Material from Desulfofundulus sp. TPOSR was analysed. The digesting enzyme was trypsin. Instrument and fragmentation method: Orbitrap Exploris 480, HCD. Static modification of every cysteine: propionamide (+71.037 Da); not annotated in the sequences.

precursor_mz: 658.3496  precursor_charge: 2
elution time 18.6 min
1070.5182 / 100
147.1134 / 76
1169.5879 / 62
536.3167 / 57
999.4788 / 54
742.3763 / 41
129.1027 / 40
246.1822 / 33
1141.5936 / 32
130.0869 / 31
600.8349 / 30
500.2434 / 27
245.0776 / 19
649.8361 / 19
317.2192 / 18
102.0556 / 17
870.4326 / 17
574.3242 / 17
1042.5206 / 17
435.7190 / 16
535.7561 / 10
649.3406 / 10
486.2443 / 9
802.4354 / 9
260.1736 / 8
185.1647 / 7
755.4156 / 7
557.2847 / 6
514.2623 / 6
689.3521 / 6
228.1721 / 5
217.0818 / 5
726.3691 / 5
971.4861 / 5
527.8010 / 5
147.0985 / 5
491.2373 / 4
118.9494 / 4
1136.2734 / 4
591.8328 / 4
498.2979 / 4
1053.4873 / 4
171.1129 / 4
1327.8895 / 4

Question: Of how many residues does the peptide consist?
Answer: 11 residues.

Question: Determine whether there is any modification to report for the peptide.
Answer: The answer is no.

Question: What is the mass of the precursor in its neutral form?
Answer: First m/z − 1.00728, then × 2: 1314.685 Da.

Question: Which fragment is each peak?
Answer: 1070.5182: b9, 147.1134: y1, 1169.5879: b10, 536.3167: y9++, 999.4788: b8, 742.3763: b6, 129.1027: y1-H2O, 246.1822: y2, 1141.5936: a10, 130.0869: y1-NH3, 600.8349: y10++, 500.2434: b8++, 245.0776: b2, 649.8361: precursor-NH3++, 317.2192: y3, 102.0556: imm(E), 870.4326: b7, 574.3242: y5, 1042.5206: a9, 435.7190: b7++, 535.7561: b9++, 649.3406: precursor-H2O++, 802.4354: y7, 514.2623: b4, 689.3521: y6, 228.1721: y2-H2O, 217.0818: a2, 971.4861: a8, 527.8010: y9-NH3++, 491.2373: b8-H2O++, 591.8328: y10-H2O++, 1053.4873: b9-NH3, 171.1129: internal-AV

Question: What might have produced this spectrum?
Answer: DEIRIDQEAVK (prob. 0.99)

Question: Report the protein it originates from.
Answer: Dissimilatory sulfite reductase alpha subunit (SAMN02745219_00872, A0A1M6D9M2, Desulfofundulus thermosubterraneus), residues 276 to 286 (not unique: other genes encoding it, 1).

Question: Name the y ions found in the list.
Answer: y1, y2, y3, y5, y6, y7, y9 and y10.

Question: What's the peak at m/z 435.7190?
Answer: m/z 435.7190 is assigned as b7++, that is, the first 7 residues (DEIRIDQ), charge 2+.

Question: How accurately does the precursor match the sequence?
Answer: Taking 658.3462 as the calculated m/z, the error equals +5.1 ppm.